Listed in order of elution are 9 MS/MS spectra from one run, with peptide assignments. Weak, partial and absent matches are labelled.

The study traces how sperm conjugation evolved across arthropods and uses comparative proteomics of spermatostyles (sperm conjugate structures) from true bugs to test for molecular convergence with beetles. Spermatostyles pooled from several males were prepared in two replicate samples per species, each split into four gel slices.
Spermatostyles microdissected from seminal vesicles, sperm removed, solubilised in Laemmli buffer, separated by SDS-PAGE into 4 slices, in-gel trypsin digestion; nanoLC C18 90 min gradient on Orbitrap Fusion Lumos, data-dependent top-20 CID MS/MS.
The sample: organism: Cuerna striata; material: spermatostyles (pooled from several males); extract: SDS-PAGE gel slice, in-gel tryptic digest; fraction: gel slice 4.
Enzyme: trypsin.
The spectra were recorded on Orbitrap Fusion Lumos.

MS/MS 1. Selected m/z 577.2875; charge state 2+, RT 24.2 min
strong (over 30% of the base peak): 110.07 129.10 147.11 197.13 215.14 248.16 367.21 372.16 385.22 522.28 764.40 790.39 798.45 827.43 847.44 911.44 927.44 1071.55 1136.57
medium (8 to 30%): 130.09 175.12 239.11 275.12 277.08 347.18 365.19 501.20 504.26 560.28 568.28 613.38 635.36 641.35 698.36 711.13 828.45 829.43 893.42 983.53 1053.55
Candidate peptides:
1. EIM(ox)ELHHTK - 99%
Peaks accounted for: 129.10 -> y1-H2O, 130.09 -> y1-NH3, 147.11 -> y1, 215.14 -> a2, 239.11 -> int. HT, 248.16 -> y2, 275.12 -> int. HH, 277.08 -> int. M(ox)E, 367.21 -> y3-H2O, 372.16 -> b3-H2O, 385.22 -> y3, 501.20 -> b4-H2O, 504.26 -> y4-H2O, 522.28 -> y4, 568.28 -> precursor-H2O++, 635.36 -> y5, 764.40 -> y6, 847.44 -> y7-CH4SO, 893.42 -> y7-H2O, 911.44 -> y7

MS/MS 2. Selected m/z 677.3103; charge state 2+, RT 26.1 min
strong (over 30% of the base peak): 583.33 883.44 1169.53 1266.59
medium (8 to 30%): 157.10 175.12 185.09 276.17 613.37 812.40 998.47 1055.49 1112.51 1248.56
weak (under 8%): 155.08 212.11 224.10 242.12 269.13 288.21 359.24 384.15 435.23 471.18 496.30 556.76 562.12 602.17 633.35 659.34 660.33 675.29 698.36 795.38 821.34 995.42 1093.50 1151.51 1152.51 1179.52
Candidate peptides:
1. SPGGGDANDSHALR - 99%
Peaks accounted for: 155.08 -> int. PG, 157.10 -> a2, 175.12 -> y1, 185.09 -> b2, 212.11 -> int. PGG, 224.10 -> b3-H2O, 242.12 -> b3, 269.13 -> int. PGGG, 288.21 -> y2, 359.24 -> y3, 384.15 -> int. PGGGD, 471.18 -> b6, 496.30 -> y4, 556.76 -> y11++, 583.33 -> y5, 698.36 -> y6, 795.38 -> y7-NH3, 812.40 -> y7, 883.44 -> y8, 998.47 -> y9, 1055.49 -> y10, 1112.51 -> y11, 1151.51 -> y12-H2O, 1152.51 -> y12-NH3, 1169.53 -> y12, 1179.52 -> b13, 1248.56 -> y13-H2O, 1266.59 -> y13

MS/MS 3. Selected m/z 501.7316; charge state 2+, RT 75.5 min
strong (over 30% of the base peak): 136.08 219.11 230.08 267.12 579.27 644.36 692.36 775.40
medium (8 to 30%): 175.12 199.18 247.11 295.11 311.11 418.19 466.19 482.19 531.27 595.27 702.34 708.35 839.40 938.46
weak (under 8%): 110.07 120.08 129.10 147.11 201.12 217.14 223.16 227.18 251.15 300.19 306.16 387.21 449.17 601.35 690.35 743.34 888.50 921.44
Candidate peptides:
1. YM(ox)LLC(cam)MR - 99%
Peaks accounted for: 136.08 -> imm(Y), 175.12 -> y1, 247.11 -> b2-CH4SO, 306.16 -> y2, 311.11 -> b2, 387.21 -> int. LLC(cam), 449.17 -> y3-NH3, 466.19 -> y3, 579.27 -> y4, 692.36 -> y5, 775.40 -> y6-CH4SO, 839.40 -> y6

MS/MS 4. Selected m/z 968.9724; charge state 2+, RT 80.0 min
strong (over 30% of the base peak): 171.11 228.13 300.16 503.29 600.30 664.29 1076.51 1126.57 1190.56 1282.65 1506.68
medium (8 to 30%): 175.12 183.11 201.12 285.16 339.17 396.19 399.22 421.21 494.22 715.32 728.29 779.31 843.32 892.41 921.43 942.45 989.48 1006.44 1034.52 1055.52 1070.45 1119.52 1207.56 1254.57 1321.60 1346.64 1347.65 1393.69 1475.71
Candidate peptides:
1. GIEVQGVALNLDSM(ox)M(ox)EAK - 90%
Peaks accounted for: 171.11 -> b2, 201.12 -> y2-NH3, 228.13 -> int. GVA, 285.16 -> int. VQG, 300.16 -> b3, 399.22 -> b4, 494.22 -> y4, 664.29 -> y6-CH4SO, 728.29 -> y6, 843.32 -> y7, 892.41 -> y8-CH4SO, 1006.44 -> y9-CH4SO, 1070.45 -> y9, 1119.52 -> y10-CH4SO, 1190.56 -> y11-CH4SO, 1254.57 -> y11

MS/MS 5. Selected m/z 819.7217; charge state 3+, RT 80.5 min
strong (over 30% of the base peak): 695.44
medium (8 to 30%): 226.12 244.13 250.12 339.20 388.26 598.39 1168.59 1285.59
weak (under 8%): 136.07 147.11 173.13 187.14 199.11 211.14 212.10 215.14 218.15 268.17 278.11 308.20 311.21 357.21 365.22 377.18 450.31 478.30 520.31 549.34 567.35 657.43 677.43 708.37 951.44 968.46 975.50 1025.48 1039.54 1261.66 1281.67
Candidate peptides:
1. NPDVAPSQYVTPYGPSGNQFYR - 60%
Peaks accounted for: 212.10 -> b2, 951.44 -> y8-NH3, 968.46 -> y8, 1025.48 -> y9, 1285.59 -> y11
Likely co-fragmented peptide: AATLLEDNDPPIGLAK/2 at m/z 819.44, with 147.11 -> y1, 218.15 -> y2, 244.13 -> b3, 357.21 -> b4, 388.26 -> y4, 598.39 -> y6, 695.44 -> y7, 1039.54 -> y10, 1168.59 -> y11, 1281.67 -> y12

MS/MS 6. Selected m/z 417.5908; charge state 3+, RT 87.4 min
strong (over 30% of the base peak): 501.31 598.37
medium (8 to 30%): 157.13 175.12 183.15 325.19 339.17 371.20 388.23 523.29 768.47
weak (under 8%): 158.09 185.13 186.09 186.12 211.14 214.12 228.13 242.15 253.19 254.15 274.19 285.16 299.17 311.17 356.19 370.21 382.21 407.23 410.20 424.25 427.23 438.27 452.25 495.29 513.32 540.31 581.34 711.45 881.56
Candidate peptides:
1. ALANLGLPINVR - 99%
Peaks accounted for: 157.13 -> a2, 158.09 -> y1-NH3, 175.12 -> y1, 183.15 -> int. LP-CO, 185.13 -> b2, 186.09 -> int. AN, 186.12 -> int. NV-CO, 211.14 -> int. LP, 214.12 -> int. NV, 228.13 -> int. NL, 274.19 -> y2, 285.16 -> int. NLG, 299.17 -> int. LAN, 325.19 -> int. PIN, 356.19 -> int. ANLG, 370.21 -> b4, 371.20 -> y3-NH3, 388.23 -> y3, 424.25 -> int. PINV, 438.27 -> int. LPIN, 501.31 -> y4, 523.29 -> b6-NH3, 540.31 -> b6, 581.34 -> y5-NH3, 598.37 -> y5, 711.45 -> y6, 768.47 -> y7, 881.56 -> y8

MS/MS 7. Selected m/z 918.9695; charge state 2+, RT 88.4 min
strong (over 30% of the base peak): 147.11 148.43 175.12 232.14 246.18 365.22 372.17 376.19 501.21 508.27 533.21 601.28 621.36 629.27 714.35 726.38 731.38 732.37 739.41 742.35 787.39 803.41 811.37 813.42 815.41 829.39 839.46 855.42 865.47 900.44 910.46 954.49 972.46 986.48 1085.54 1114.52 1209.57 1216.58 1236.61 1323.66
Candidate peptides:
1. KAQWSADGQLMLFDVK - 99%
Peaks accounted for: 246.18 -> y2, 376.19 -> int. LFD, 508.27 -> y4, 621.36 -> y5, 910.46 -> precursor-NH3++, 972.46 -> b9, 1085.54 -> b10, 1216.58 -> b11, 1323.66 -> y12

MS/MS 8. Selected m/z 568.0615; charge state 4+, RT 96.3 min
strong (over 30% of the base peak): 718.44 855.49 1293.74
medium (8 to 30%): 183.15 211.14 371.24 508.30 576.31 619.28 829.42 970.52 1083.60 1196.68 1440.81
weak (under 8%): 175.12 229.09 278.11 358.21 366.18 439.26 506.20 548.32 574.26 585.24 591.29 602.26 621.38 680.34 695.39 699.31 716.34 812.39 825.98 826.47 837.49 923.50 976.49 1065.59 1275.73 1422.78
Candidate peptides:
1. YNNNIPLFPLLDHPIHPVR - 99%
Peaks accounted for: 175.12 -> y1, 183.15 -> int. IP-CO, 211.14 -> int. IP, 229.09 -> int. NN, 278.11 -> b2, 358.21 -> int. PLF, 366.18 -> int. LDH, 371.24 -> y3, 439.26 -> int. PLLD, 506.20 -> b4, 508.30 -> y4, 576.31 -> int. PLLDH, 591.29 -> a5, 602.26 -> b5-NH3, 619.28 -> b5, 621.38 -> y5, 699.31 -> b6-NH3, 716.34 -> b6, 718.44 -> y6, 812.39 -> b7-NH3, 825.98 -> y14++, 829.42 -> b7, 855.49 -> y7, 970.52 -> y8, 976.49 -> b8, 1065.59 -> y9-H2O, 1083.60 -> y9, 1196.68 -> y10, 1275.73 -> y11-H2O, 1293.74 -> y11, 1440.81 -> y12

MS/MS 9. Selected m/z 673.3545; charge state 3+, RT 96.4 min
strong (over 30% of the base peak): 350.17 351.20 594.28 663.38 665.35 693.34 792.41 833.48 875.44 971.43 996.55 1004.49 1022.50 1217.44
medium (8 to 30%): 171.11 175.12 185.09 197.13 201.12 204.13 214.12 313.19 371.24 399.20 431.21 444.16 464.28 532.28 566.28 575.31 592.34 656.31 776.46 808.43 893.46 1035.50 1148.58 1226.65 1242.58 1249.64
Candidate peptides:
1. GHVHYVVTEYGIAQLFGK - 99%
Peaks accounted for: 171.11 -> int. GI, 201.12 -> int. VT, 204.13 -> y2, 313.19 -> int. IAQ, 351.20 -> y3, 431.21 -> b4, 464.28 -> y4, 566.28 -> a5, 575.31 -> y5-NH3, 592.34 -> y5, 594.28 -> b5, 663.38 -> y6, 665.35 -> a6, 693.34 -> b6, 776.46 -> y7, 792.41 -> b7, 833.48 -> y8, 875.44 -> b8-H2O, 893.46 -> b8, 996.55 -> y9, 1004.49 -> b9-H2O, 1022.50 -> b9, 1242.58 -> b11